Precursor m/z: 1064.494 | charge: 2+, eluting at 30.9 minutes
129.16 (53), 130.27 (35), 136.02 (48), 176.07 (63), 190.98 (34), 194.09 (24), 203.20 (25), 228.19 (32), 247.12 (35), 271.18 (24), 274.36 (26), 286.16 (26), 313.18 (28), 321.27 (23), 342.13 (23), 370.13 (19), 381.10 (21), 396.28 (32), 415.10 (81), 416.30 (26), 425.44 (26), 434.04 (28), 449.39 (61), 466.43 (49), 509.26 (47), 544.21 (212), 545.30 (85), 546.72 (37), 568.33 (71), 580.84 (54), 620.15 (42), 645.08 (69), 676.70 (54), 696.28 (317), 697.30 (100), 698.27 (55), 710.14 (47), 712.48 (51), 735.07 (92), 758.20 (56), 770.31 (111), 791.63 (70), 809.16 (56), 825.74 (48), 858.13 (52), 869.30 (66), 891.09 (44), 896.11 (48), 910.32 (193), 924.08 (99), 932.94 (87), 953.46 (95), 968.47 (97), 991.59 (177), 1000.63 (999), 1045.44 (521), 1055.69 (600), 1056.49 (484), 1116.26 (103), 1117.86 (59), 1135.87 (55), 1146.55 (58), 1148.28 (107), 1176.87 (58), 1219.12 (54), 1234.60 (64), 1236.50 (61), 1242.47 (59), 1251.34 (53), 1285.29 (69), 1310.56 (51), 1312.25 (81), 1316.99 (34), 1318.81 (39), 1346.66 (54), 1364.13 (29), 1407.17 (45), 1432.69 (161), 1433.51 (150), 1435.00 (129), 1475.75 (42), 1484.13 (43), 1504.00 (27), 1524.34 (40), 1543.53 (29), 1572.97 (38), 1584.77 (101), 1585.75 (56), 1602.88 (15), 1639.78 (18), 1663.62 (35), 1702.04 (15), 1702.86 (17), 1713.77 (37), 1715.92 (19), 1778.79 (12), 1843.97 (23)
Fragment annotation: 696.28: y5, 1045.44: y8 +SFD, 580.84: y9 2+ +D, 1584.77: y13, 1713.77: y14 +E, 286.16: b2 +RE, 415.10: b3 +E, 544.21: b4 +E, 770.31: b6 +PE, 869.30: b7 +V, 968.47: b8 +V, 1432.69: b12, 991.59: b16 2+, 1242.47: y10-NH3, 1055.69: parent-H2O 2+, 136.02: immonium Y, 545.30: b4 13C, 697.30: y5 13C, 1433.51: b12 13C, 1585.75: y13 13C
Assignment: REEEPEVVDSFDTERYK
Est. probability: 0.99
Other possibilities: -
PTMs: none
Explained intensity: 37%
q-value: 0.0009
Measured neutral mass: 2126.973 Da
Order not fixed by the main ion series: R1-E2, P5-E6, S10-D12, T13-Y16

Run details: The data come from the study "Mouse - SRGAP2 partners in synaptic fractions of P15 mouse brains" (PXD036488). Origin (species): Mus musculus. Recorded for this sample: strain: Swiss; material: brain synaptic membrane fraction; time: postnatal day 15; extract: co-immunoprecipitation, on-bead tryptic digest. The proteins underwent trypsin digestion. The mass spectrometer used was Orbitrap Fusion, with HCD as the fragmentation method. Fragment tolerance: 0.5 m/z.